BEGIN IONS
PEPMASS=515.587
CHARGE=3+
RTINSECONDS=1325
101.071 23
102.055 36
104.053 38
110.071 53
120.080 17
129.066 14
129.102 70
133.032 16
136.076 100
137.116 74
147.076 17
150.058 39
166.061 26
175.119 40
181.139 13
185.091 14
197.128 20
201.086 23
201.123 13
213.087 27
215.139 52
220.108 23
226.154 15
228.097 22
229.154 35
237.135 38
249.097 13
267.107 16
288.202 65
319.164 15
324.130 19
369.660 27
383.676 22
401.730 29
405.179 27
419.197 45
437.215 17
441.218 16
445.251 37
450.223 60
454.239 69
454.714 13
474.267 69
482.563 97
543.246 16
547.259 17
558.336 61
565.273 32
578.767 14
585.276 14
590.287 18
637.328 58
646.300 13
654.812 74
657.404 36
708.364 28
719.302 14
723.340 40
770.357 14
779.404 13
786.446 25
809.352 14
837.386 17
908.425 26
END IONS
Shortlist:
#1 VHERDEAAYGELR, 99%
Monoisotopic mass: 1543.7379 Da
Matched peaks:
136.08 imm Y
482.56 y12³⁺
654.81 y11²⁺
474.27 y4
288.20 y2
637.33 y5
110.07 imm H
419.20 b7²⁺
723.34 y12²⁺
175.12 y1
237.14 b2
102.06 imm E
708.36 y6
908.43 b8
383.68 b6²⁺
590.29 y10²⁺
837.39 b7
319.16 y5²⁺
454.71 b8²⁺
646.30 y11-NH3²⁺
779.40 y7

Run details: Origin (species): Homo sapiens. Sample details: material: cell lysate; method: SILAC, Q Exactive; silac pair: MCF-10A vs MCF-7. The spectra were recorded with HCD fragmentation.